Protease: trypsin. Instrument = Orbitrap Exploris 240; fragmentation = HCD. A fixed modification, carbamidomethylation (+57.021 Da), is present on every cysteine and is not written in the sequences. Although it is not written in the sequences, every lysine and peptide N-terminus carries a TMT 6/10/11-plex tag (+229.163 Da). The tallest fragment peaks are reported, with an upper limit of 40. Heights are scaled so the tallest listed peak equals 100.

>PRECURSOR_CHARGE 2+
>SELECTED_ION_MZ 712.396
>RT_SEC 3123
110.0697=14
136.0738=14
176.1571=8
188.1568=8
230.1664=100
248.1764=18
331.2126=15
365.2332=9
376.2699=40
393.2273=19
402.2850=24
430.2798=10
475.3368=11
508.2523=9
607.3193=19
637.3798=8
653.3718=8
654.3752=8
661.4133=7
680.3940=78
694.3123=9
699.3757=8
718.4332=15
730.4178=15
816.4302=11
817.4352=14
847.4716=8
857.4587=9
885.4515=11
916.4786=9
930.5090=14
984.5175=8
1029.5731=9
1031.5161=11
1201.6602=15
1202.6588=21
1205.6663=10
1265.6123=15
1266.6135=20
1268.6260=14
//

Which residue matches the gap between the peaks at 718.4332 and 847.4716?
Subtraction gives 129.0384, which matches the residue mass of glutamate (E) (129.0426).

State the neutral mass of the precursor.
From (m/z − 1.00728) × 2 we get 1422.777 Da.

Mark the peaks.
- y1+ +K, 376.27
- y2+ +V, 475.34
- y3+ +W, 661.41
- y4+ +G, 718.43
- y5+ +E, 847.47
- b1+ +T, 331.21
- b2+ +V, 430.28
- y6-CH4SO+, 930.51
- y7-CH4SO+, 1029.57
- b5-CH4SO+, 699.38
- b6-CH4SO+, 885.45
- b7-CH4SO+, 984.52
- a2+, 402.29
- precursor-CH4SO++, 680.39
- tag ion, 230.17

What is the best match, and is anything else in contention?
TVM[Oxidation]EGWVK [99%]